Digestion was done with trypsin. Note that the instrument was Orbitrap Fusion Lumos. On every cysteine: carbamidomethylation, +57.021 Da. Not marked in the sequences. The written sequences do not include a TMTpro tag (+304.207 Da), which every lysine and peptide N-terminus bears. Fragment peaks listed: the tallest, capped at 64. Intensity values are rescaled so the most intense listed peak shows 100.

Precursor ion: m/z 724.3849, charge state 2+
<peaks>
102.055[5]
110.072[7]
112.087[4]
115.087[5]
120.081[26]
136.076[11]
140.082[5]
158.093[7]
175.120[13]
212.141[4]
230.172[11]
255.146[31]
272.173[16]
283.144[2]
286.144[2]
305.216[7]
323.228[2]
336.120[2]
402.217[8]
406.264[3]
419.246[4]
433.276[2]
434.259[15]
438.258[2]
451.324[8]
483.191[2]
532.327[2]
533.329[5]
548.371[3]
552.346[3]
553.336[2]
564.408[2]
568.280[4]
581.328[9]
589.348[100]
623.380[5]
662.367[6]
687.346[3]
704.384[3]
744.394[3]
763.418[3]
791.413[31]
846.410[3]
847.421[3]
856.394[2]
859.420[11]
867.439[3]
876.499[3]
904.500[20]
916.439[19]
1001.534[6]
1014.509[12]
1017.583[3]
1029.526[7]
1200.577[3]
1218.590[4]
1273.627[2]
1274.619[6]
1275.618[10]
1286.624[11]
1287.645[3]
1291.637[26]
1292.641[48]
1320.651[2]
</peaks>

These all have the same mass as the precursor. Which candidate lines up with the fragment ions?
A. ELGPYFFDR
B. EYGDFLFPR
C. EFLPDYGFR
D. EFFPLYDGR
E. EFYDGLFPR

E
Matching the b and y ions to the spectrum gives 4 for A, 9 for B, 6 for C, 6 for D and 13 for E.

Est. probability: 0.99
Fragment annotation: 102.055: imm. E, 112.087: imm. R-NH3, 120.081: imm. F, 136.076: imm. Y, 158.093: y1-NH3, 175.120: y1, 255.146: y2-NH3, 272.173: y2, 286.144: DGL internal, 305.216: cleaved tag, 336.120: YDG internal, 402.217: y3-NH3, 406.264: a1, 419.246: y3, 434.259: b1, 483.191: FYDG internal, 532.327: y4, 553.336: a2, 581.328: b2, 589.348: y5, 687.346: y6-NH3, 744.394: b3, 859.420: b4, 867.439: y7, 916.439: b5, 1001.534: a6, 1014.509: y8, 1029.526: b6